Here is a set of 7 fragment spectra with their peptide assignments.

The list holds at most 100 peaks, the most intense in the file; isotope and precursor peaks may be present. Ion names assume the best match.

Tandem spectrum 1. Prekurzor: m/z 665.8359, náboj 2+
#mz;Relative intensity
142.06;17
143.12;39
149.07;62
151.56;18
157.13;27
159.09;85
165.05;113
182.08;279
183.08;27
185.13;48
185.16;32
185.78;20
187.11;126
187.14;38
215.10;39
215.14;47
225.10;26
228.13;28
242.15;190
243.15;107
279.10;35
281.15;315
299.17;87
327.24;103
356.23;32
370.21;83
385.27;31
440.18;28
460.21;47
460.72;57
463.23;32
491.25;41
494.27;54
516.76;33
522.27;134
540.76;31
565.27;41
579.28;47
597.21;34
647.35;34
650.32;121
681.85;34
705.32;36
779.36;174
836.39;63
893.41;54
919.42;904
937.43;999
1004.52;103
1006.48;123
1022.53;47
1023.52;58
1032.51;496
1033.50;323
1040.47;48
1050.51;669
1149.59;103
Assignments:
ion	m/z
b10	937.43
b10-18	919.42
b11	1050.51
b11-18	1032.51
y2	281.15
y1	182.08
b8	779.36
b5	522.27
a2	187.11
b7	650.32
b12	1149.59
b9	836.39
a5	494.27
b6	579.28
int(TI)	215.14
b10-18(2+)	460.21
b2	215.10
int(TI-28)	187.14
y1 iso1	183.08
Putative peptide: DVLGHGAEGTIVY [99%]

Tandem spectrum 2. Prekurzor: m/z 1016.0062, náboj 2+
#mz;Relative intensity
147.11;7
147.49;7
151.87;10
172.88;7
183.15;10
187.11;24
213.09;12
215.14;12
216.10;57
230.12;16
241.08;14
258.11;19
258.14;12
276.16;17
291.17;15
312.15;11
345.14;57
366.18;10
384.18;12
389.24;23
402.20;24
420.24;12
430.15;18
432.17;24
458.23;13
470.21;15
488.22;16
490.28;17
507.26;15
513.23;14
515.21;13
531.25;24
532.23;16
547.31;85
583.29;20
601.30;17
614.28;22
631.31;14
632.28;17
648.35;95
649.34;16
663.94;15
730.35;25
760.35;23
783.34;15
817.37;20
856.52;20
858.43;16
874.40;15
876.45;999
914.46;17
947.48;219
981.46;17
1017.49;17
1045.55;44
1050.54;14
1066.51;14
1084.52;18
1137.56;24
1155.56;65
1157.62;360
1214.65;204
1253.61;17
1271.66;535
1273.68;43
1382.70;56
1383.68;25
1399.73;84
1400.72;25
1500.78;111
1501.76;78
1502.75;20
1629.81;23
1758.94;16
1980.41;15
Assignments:
ion	m/z
y8	876.45
y13	1271.66
y11	1157.62
y9	947.48
y12	1214.65
y15	1500.78
y6	648.35
y5	547.31
y14	1399.73
b12	1155.56
int(SQE)	345.14
int(SQ)	216.10
y14-17	1382.70
b14	1383.68
b2	187.11
b4	402.20
b5	531.25
int(SSQE)	432.17
b12-18	1137.56
y16	1629.81
b7	760.35
y3	389.24
b6-18	614.28
b8	817.37
int(QE)	258.11
b11	1084.52
b6	632.28
y4	490.28
y18-17(2+)	914.46
int(PMTGTI)	601.30
y2	276.16
int(TQ)	230.12
int(PMTGT)	488.22
y8-18	858.43
b9	874.40
b11-18	1066.51
b5-18	513.23
b4-18	384.18
y2-18	258.14
int(TI)	215.14
y1	147.11
Putative peptide: VSSQETQGGPLAPMTGTIEK [99%]

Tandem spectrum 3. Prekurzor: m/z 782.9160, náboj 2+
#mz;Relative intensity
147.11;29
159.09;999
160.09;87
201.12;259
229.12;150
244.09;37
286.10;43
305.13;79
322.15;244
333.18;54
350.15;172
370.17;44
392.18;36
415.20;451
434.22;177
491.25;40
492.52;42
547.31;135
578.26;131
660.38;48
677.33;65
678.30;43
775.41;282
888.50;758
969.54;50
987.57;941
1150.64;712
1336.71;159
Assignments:
ion	m/z
W immonium	159.09
y9	987.57
y8	888.50
y10	1150.64
b3	415.20
y7	775.41
a2	201.12
int(WY-28)	322.15
y4	434.22
int(WY)	350.15
y11	1336.71
b2	229.12
y5	547.31
b4	578.26
W immonium iso1	160.09
b5	677.33
y3	333.18
y6	660.38
int(YVID)	491.25
y1	147.11
Putative peptide: DIWYVIDLLTGEK [99%]

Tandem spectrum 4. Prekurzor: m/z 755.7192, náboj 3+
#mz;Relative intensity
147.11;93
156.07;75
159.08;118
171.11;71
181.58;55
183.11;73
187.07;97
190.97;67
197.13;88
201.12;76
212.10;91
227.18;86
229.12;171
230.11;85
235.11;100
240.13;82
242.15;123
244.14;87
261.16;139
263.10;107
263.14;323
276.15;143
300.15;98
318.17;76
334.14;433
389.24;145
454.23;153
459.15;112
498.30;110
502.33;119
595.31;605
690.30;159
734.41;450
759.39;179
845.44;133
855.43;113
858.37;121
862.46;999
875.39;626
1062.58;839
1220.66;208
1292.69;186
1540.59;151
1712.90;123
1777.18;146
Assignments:
ion	m/z
y7	862.46
y9	1062.58
b8	875.39
y6	734.41
y11	1220.66
b2	229.12
b6	690.30
y3	389.24
y2	276.15
y7-17	845.44
int(IQ)	242.15
b8-17	858.37
y4	502.33
int(AS)	159.08
int(DF)	263.10
int(DF-28)	235.11
y1	147.11
int(QT-18)	212.10
int(LL)	227.18
int(QT)	230.11
a2	201.12
int(VA)	171.11
Putative peptide: LDFDQAGQVASASIQTMLLEK [99%]

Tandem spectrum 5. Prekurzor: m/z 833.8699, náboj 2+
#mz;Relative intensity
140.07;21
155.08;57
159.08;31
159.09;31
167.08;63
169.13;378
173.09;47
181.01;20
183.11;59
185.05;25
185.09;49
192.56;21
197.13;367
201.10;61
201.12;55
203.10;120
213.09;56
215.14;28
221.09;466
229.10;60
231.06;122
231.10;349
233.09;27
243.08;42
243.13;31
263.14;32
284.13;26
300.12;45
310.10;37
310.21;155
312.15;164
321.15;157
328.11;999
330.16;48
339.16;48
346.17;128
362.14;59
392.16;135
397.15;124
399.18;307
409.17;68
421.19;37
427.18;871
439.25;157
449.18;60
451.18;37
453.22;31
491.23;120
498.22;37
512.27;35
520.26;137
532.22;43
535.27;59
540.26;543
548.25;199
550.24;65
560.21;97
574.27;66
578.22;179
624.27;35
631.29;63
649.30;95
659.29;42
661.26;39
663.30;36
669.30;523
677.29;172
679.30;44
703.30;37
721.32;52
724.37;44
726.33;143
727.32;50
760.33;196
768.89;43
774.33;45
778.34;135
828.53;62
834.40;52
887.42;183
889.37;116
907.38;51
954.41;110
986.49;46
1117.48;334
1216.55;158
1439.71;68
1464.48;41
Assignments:
ion	m/z
b3	328.11
b4	427.18
b5	540.26
b6	669.30
y2	221.09
int(PV-28)	169.13
int(PV)	197.13
int(TE)	231.10
b10	1117.48
a4	399.18
int(DPV)	312.15
b11	1216.55
int(PVIE)	439.25
int(PVI)	310.21
b7	726.33
int(PMY)	392.16
b2	231.06
int(TE-28)	203.10
int(PMYV)	491.23
b9	954.41
b4-18	409.17
int(PM-28)	201.10
int(GPMY)	449.18
int(PM)	229.10
int(VT-18)	183.11
int(TEM)	362.14
int(GP)	155.08
int(DP)	213.09
int(VT)	201.12
int(DP-28)	185.09
int(VTE)	330.16
a3	300.12
b3-18	310.10
y4	451.18
a5	512.27
int(YV)	263.14
int(IE)	243.13
int(IE-28)	215.14
int(EGP)	284.13
Putative peptide: DDPVIEGPMYVTEMA [99%]

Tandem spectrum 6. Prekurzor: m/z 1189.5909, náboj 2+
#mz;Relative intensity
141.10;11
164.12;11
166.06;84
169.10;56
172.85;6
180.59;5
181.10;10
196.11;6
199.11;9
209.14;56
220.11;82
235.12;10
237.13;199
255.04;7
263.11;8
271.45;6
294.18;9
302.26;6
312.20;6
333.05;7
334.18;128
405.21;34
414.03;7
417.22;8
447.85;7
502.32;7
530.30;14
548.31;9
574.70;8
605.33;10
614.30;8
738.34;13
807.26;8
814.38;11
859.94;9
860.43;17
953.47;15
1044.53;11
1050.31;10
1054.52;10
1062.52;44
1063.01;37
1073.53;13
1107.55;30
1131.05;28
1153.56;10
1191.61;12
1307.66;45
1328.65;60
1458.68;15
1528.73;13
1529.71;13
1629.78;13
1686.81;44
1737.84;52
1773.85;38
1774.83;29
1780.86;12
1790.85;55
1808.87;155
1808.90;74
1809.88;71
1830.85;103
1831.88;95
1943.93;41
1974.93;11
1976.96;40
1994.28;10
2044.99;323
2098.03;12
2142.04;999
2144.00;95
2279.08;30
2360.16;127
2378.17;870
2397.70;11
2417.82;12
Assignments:
ion	m/z
b21	2142.04
parent	2378.17
b20	2044.99
b2	237.13
y3	334.18
y18	1830.85
y12	1328.65
int(AP)	169.10
a2	209.14
b13	1307.66
y16	1686.81
b21-18(2+)	1062.52
y19	1943.93
y17	1773.85
y4	405.21
y22	2279.08
y22-18(2+)	1131.05
b5-18	530.30
y14	1528.73
y15	1629.78
int(AP-28)	141.10
int(PT-18)	181.10
b6	605.33
int(HP)	235.12
b5	548.31
int(PT)	199.11
b4-18	417.22
y11(2+)	614.30
Putative peptide: VHPTLGSGTAETRPPENTQAPAF [99%]

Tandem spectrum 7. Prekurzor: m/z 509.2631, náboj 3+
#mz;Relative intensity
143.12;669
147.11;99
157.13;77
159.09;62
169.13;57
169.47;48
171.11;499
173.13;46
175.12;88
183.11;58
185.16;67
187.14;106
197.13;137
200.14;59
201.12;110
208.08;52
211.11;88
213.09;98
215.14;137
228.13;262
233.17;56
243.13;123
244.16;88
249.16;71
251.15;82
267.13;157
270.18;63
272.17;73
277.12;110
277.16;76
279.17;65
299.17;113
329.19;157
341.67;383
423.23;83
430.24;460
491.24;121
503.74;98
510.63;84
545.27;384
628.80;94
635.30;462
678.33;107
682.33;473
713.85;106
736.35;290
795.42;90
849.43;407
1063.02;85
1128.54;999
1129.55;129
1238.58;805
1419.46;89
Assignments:
ion	m/z
y10	1128.54
y11-18	1238.58
a2	143.12
b2	171.11
y6	682.33
y4	430.24
y5	545.27
y6(2+)	341.67
int(VQ)	228.13
y3	329.19
y10 iso1	1129.55
y9(2+)	491.24
int(AVQ)	299.17
y12(2+)	678.33
y13(2+)	713.85
y11(2+)	628.80
y7	795.42
y1	175.12
int(LH)	251.15
b3	270.18
int(VQ-28)	200.14
Putative peptide: VAVQFADLHDTPGR [99%]

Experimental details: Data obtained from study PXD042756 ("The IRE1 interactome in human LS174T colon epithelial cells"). Species: Homo sapiens. Proteolytic enzyme: trypsin. Instrument | Q Exactive. Fragment peaks have been charge-reduced to 1+ wherever their charge could be determined.